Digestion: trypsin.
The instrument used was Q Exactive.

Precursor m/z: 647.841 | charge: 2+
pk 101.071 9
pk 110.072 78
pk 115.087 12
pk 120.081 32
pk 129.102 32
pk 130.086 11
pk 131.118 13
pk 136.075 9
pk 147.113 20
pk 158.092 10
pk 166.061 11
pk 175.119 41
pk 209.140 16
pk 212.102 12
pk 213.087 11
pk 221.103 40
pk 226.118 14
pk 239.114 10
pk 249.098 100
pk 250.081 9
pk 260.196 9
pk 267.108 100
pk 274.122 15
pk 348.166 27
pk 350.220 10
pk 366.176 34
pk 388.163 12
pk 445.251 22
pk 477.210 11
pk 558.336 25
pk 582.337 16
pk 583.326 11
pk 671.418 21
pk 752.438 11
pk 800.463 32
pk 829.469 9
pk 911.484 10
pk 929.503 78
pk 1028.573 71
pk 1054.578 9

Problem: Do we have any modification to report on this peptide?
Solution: Negative.

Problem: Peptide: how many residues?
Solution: It has 11 residues.

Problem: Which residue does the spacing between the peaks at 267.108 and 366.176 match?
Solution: For a gap of 99.068, the match is valine (V), with residue mass 99.068.

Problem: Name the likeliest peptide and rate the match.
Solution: EHVEEILAQAR
Conf.: high

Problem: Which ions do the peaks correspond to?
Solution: {"y1": 175.119, "y4": 445.251, "y5": 558.336, "y6": 671.418, "y7": 800.463, "y8": 929.503, "y9": 1028.573, "y10^2": 583.326, "b2": 267.108, "b3": 366.176, "y1-NH3": 158.092, "y8-H2O": 911.484, "b2-H2O": 249.098, "b3-H2O": 348.166, "b4-H2O": 477.210, "a2": 239.114, "imm. Q": 101.071, "imm. H": 110.072}